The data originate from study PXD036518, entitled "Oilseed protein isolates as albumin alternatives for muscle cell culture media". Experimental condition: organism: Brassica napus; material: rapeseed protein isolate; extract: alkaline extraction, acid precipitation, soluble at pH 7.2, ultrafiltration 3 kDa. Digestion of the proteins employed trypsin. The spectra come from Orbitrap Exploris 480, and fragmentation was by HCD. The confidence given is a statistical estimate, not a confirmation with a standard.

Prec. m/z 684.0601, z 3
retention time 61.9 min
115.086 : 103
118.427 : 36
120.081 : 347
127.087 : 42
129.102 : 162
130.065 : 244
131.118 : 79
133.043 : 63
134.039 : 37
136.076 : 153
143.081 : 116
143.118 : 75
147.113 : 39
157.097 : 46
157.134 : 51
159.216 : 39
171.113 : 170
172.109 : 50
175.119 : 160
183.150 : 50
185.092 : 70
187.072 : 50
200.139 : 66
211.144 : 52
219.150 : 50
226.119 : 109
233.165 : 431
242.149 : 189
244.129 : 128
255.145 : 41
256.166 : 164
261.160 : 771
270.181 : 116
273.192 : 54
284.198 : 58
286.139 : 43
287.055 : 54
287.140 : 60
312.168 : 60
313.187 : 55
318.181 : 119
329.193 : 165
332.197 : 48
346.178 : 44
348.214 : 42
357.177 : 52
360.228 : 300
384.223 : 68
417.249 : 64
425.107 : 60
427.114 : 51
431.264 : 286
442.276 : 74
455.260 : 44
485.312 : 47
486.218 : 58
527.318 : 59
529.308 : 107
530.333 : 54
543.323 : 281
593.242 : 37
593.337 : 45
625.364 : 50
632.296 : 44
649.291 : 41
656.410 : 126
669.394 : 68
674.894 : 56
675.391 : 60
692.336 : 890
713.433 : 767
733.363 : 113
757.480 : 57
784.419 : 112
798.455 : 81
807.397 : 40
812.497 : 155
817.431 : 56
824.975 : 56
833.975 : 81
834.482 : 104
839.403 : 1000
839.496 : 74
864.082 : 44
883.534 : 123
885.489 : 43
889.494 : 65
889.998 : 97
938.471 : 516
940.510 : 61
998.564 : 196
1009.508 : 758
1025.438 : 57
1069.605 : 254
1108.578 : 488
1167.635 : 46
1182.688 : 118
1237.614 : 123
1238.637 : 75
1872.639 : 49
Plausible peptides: {"AALQAGIDKLADAVGLTLGPR": "99%"}
Theoretical neutral mass: 2049.1582 Da
Intensity explained: 29%
Bonds covered: 17 of 20
Precursor neutral mass: 2049.158 Da
Order not fixed by the main ion series: G6-I7, D8-K9
Explained peaks: 115.09 = a2, 143.08 = b2, 175.12 = y1, 242.15 = internal AGI, 255.15 = y2-NH3, 256.17 = b3, 270.18 = internal VGL, 286.14 = internal GID, 312.17 = y3-NH3, 313.19 = internal ALQ, 329.19 = y3, 348.21 = y7-H2O^2, 357.18 = internal AGID, 384.22 = b4, 442.28 = y4, 455.26 = b5, 543.32 = y5, 625.36 = b7, 656.41 = y6, 713.43 = y7, 798.46 = y16^2, 812.50 = y8, 824.98 = y17-H2O^2, 833.98 = y17^2, 834.48 = y17^2 13C, 883.53 = y9, 889.49 = y18-NH3^2, 890.00 = b19^2, 998.56 = y10, 1069.61 = y11, 1167.64 = b12, 1182.69 = y12
Likely interfering peptide: LFVAVFPSFGER/2 at m/z 684.87, with 261.16 = b2, 360.23 = b3, 431.26 = b4, 530.33 = b5, 692.34 = y6, 839.40 = y7, 938.47 = y8, 1009.51 = y9, 1108.58 = y10